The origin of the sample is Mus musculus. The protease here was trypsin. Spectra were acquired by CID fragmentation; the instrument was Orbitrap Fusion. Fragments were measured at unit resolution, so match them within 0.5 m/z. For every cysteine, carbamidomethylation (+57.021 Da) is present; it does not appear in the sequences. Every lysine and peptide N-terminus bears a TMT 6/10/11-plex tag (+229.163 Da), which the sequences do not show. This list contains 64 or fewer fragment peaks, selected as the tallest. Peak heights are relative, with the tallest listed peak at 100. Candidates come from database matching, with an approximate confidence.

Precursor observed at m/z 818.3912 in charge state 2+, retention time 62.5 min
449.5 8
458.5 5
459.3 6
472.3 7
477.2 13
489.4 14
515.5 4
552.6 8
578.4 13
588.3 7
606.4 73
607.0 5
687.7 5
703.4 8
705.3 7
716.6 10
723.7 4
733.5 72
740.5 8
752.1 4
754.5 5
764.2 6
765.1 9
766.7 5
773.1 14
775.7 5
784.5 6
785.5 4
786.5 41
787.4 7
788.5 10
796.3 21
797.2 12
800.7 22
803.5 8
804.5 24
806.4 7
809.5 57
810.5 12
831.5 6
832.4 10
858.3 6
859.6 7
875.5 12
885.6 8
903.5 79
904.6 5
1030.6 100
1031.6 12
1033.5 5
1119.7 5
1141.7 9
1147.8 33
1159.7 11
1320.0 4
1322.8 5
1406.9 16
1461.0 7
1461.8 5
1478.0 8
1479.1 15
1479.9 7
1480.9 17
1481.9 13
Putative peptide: SCEPTVPFPCGR - 0.99
Modifications: only the fixed ones | Chemical formula: C67[13C]4H111N18[15N]O21S2 | Precursor error: -4.2 ppm | Share of listed intensity explained: 67% | Bonds covered: 7 of 11 | Source protein: Coagulation factor IX (F9, P16294) | Taxon: Mus musculus | Order not shown by the fragments: S1-C2, P7-F8, P9-G11
Assigned peaks:
1030.6  y9+
903.5  b6+
606.4  b3+
733.5  y6+
809.5  prec-H2O++
786.5  b5-H2O+
1147.8  b8+
804.5  b5+
489.4  y4+
578.4  a3+
477.2  b2+
1031.6  y9+ 13C
875.5  a6+
1159.7  y10+
832.4  y7+
1141.7  y10-H2O+
885.6  b6-H2O+
703.4  b4+
449.5  a2+
588.3  b3-H2O+
787.4  b5-H2O+ 13C
472.3  y4-NH3+
459.3  b2-H2O+
1461.8  b11+
904.6  b6+ 13C
1119.7  a8+